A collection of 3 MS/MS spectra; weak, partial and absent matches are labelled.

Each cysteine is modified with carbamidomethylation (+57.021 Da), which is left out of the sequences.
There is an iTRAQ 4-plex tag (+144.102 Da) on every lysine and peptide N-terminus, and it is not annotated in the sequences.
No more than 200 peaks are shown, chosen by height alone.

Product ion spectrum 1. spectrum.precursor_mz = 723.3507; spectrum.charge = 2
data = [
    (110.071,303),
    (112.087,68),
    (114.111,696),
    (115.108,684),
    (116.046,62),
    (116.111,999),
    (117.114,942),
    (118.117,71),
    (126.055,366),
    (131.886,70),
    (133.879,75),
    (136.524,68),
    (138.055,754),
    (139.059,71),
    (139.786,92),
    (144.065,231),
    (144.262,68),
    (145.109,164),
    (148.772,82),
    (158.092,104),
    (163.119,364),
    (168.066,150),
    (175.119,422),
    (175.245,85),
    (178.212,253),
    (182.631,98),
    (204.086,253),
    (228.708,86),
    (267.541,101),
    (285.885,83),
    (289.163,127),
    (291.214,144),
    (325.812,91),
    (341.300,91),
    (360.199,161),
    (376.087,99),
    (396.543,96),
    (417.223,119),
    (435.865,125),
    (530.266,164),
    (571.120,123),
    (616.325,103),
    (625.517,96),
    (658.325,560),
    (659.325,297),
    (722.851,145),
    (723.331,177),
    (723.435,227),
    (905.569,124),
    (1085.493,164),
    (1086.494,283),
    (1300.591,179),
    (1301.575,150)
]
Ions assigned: immonium R-NH3 at 112.087, reporter at 114.111, reporter at 115.108, reporter at 116.111, reporter at 117.114, reporter M+1 at 118.117, intact tag at 145.109, y1-NH3 at 158.092, y1 at 175.119, b2 at 289.163, b3 at 360.199, b4 at 417.223, y5 at 530.266, b6 at 616.325, y7 at 658.325, y7 M+1 at 659.325, y12 at 1086.494
Best match: GSAGAQGN(+0.98)GAPSGNR - 85%
Protein's organism: Mus musculus
Neutral mass: 1444.687 Da

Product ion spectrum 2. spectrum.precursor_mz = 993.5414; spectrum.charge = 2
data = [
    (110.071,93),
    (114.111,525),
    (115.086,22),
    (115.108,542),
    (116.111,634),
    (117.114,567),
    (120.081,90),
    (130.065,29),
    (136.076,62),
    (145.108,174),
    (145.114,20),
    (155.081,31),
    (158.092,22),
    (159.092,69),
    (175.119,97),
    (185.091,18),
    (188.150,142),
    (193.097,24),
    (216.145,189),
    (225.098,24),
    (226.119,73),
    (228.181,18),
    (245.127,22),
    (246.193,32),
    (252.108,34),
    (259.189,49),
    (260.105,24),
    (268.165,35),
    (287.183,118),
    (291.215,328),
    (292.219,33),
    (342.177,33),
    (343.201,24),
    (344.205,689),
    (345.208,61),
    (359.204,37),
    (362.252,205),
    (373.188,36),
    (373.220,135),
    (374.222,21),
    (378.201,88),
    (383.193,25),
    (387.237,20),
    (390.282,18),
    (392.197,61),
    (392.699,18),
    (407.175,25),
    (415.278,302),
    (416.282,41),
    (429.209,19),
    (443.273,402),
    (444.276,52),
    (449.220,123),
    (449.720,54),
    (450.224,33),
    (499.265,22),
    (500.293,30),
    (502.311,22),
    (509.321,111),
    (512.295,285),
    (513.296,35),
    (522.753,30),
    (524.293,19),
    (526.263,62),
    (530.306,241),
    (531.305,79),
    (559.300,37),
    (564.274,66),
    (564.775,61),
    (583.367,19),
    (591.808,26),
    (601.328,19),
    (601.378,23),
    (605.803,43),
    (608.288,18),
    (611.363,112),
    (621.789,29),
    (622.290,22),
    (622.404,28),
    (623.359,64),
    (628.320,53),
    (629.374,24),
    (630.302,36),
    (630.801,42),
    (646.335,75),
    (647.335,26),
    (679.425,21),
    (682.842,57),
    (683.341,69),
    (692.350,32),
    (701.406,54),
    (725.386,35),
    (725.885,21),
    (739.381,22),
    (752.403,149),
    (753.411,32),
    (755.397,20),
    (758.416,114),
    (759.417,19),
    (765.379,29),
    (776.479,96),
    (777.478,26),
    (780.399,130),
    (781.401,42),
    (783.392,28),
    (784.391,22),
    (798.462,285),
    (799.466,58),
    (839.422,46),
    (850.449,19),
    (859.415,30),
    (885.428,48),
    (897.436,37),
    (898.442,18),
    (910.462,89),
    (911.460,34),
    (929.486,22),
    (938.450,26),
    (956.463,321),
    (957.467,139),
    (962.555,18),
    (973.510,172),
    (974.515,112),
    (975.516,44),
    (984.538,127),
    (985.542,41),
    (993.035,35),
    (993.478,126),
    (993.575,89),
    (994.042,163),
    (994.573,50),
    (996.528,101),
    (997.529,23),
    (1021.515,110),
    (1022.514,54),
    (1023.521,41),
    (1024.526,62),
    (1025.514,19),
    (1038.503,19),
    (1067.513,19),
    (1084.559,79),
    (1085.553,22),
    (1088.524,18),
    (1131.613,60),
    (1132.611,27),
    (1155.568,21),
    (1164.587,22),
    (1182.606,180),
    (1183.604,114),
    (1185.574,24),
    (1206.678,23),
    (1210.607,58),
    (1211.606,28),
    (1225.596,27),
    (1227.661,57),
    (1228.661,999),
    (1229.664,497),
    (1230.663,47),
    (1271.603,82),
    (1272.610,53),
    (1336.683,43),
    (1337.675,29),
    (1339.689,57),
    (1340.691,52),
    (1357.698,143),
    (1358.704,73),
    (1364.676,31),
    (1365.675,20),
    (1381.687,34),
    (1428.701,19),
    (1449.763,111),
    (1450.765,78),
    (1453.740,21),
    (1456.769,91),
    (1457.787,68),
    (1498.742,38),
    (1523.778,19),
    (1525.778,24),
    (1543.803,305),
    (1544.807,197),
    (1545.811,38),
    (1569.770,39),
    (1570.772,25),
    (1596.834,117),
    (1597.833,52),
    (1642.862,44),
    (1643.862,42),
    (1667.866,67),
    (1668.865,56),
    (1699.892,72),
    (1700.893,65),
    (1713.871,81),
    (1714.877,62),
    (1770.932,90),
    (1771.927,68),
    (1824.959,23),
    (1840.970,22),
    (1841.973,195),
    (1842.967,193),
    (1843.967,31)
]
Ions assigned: -
Best match: no reliable match
Neutral mass: 1985.068 Da

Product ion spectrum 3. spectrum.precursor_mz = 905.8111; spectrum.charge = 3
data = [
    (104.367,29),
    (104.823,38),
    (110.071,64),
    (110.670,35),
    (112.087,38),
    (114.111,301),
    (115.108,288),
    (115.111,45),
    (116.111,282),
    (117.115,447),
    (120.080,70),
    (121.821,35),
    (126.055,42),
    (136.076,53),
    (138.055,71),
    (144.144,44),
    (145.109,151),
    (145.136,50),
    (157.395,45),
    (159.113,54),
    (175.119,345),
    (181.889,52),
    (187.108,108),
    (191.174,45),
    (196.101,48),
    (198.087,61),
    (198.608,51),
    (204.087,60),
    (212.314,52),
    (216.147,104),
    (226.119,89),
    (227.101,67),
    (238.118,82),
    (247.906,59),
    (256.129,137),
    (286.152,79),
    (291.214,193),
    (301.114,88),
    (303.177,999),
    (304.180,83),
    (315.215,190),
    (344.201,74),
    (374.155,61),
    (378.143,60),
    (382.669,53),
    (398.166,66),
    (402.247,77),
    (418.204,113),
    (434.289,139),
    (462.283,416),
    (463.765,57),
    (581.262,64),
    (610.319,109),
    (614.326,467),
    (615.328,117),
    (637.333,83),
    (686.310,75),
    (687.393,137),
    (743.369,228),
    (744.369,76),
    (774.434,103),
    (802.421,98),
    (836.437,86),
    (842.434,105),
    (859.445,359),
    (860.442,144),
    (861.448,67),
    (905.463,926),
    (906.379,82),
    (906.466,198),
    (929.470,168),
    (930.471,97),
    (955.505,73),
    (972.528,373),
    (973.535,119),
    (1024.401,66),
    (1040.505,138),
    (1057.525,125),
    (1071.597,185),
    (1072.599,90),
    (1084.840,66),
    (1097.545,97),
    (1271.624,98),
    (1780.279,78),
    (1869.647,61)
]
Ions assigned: immonium R-NH3 at 112.087, reporter at 114.111, reporter at 115.108, reporter at 115.111, reporter at 116.111, reporter at 117.115, immonium F at 120.080, intact tag at 145.109, internal VS-CO at 159.113, y1 at 175.119, internal VS at 187.108, b1 at 216.147, internal PQ at 226.119, internal EP at 227.101, y2-NH3 at 286.152, internal QN(+0.98)G at 301.114, y2 at 303.177, y2 M+1 at 304.180, b2 at 315.215, internal PQN(+0.98)G at 398.166, y3 at 418.204, a3 at 434.289, b3 at 462.283, internal PQN(+0.98)GLV at 610.319, y5 at 614.326, y5 M+1 at 615.328, b5 at 687.393, y6 at 743.369, y6 M+1 at 744.369, b6 at 802.421, y7 at 842.434, b7 at 859.445, b7 M+1 at 860.442, b7 M+2 at 861.448, y8 at 929.470, y8 M+1 at 930.471, b8-NH3 at 955.505, b8 at 972.528, b8 M+1 at 973.535, y9-NH3 at 1040.505, y9 at 1057.525, b9 at 1071.597, b9 M+1 at 1072.599, y11 at 1271.624
Best match: AVFPQN(+0.98)GLVVSSVDVQSVEPVDQR via the M+1 peak - 90%
Protein's organism: Mus musculus
Neutral mass: 2714.411 Da (M+1 peak)

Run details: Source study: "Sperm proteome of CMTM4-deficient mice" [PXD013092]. Species: Mus musculus. The sample: material: sperm; itraq mix: Cmtm4 knockout and wild type. Digest: trypsin. Acquisition instrument: Q Exactive.